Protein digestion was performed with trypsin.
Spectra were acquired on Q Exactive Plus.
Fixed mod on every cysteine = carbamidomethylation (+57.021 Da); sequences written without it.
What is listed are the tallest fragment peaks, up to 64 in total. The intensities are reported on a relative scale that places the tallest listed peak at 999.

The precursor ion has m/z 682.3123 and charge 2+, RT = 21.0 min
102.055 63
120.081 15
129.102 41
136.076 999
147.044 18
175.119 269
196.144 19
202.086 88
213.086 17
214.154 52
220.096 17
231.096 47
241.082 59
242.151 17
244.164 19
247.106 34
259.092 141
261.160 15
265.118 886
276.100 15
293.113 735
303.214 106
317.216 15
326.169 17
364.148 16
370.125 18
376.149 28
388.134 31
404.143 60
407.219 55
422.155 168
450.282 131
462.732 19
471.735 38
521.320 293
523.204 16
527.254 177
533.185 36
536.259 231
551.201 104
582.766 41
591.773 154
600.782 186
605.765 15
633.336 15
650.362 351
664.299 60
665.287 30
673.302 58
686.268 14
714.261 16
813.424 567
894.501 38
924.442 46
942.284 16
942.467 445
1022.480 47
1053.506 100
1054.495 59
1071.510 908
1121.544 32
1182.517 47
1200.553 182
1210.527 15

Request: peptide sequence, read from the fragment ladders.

Precursor (2+) at m/z 682.3123: neutral mass 1362.610 Da.

y series, read from the C-terminus, starting from water plus a proton (19.018):
y1 175.119: +156.101 = R
y2 303.214: +128.095 = K
y3 450.282: +147.068 = F
y4 521.320: +71.038 = A
y5 650.362: +129.042 = E
y6 813.424: +163.062 = Y
y7 942.467: +129.043 = E
y8 1071.510: +129.043 = E
y9 1200.553: +129.043 = E
Intact peptide (MH+) less the final y ion: 163.06 = Y

The b ions, taken from the N-terminus, build up from a proton (1.007):
b2 293.113: +292.106 = a gap that could be E + Y
b3 422.155: +129.042 = E
b4 551.201: +129.046 = E
b5 714.261: +163.060 = Y

Result: YEEEYEAFKR, 1362.609 Da (calculated).

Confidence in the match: 0.99
Annotated peaks: y1 175.12; y2 303.21; y3 450.28; y4 521.32; y5 650.36; y6 813.42; y6^2+ 407.22; y7 942.47; y7^2+ 471.74; y8 1071.51; y8^2+ 536.26; y9 1200.55; y9^2+ 600.78; b2 293.11; b3 422.16; b4 551.20; b5 714.26; y5-NH3 633.34; y7-H2O^2+ 462.73; y8-H2O 1053.51; y8-H2O^2+ 527.25; y9-H2O^2+ 591.77; b3-H2O 404.14; b4-H2O 533.19; a2 265.12; a4 523.20; a5 686.27; prec-H2O^2+ 673.30; int EE-CO 231.10; int EE-H2O 241.08; int EE 259.09; int YEA 364.15; int EEE-H2O 370.13; int EEE 388.13; imm(E) 102.06; imm(F) 120.08; imm(Y) 136.08